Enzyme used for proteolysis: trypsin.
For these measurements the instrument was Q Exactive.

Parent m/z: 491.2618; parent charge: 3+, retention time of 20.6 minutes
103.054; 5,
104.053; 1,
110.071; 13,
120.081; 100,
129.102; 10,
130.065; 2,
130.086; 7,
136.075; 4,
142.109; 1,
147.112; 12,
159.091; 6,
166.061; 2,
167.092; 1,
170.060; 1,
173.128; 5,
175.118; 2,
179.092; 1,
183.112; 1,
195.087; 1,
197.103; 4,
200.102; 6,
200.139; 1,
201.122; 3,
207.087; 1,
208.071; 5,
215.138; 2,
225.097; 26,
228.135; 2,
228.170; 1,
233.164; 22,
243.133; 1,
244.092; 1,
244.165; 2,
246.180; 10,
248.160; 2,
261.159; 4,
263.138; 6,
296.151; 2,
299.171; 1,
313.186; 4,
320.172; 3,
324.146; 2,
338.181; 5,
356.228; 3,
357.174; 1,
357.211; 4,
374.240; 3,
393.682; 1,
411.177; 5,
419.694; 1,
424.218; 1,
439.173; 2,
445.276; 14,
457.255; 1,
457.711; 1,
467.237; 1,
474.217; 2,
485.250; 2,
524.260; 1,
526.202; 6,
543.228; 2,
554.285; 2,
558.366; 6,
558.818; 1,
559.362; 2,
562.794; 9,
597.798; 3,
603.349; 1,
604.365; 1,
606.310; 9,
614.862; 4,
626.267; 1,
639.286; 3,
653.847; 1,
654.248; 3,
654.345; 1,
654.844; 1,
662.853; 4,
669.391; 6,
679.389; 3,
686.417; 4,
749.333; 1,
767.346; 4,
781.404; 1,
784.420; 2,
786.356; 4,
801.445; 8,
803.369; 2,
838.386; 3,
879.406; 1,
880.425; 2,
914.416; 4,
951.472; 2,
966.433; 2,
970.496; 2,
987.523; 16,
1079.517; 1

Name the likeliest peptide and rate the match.
FLSHWDQLAQVK
Est. probability: 0.99

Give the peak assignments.
147.112 y1+ | 246.180 y2+ | 374.240 y3+ | 445.276 y4+ | 558.366 y5+ | 686.417 y6+ | 801.445 y7+ | 987.523 y8+ | 562.794 y9++ | 606.310 y10++ | 662.853 y11++ | 261.159 b2+ | 485.250 b4+ | 786.356 b6+ | 393.682 b6++ | 914.416 b7+ | 457.711 b7++ | 129.102 y1-H2O+ | 130.086 y1-NH3+ | 228.170 y2-H2O+ | 356.228 y3-H2O+ | 357.211 y3-NH3+ | 669.391 y6-NH3+ | 784.420 y7-NH3+ | 970.496 y8-NH3+ | 554.285 y9-NH3++ | 597.798 y10-NH3++ | 653.847 y11-H2O++ | 654.345 y11-NH3++ | 467.237 b4-H2O+ | 233.164 a2+ | 457.255 a4+ | 173.128 internal LS-CO | 183.112 internal LS-H2O | 197.103 internal SH-CO | 200.102 internal AQ | 200.139 internal QV-CO | 201.122 internal LS | 207.087 internal SH-H2O | 225.097 internal SH | 228.135 internal QV | 244.092 internal DQ | 296.151 internal HW-CO | 299.171 internal AQV | 313.186 internal QLA | 320.172 internal LSH-H2O | 324.146 internal HW | 338.181 internal LSH | 357.174 internal DQL | 411.177 internal SHW | 439.173 internal HWD | 524.260 internal LSHW | 526.202 internal SHWD | 110.071 imm H | 120.081 imm F | 159.091 imm W | 654.844 y11-NH3++ isotope

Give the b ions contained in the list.
b2, b4, b6 and b7.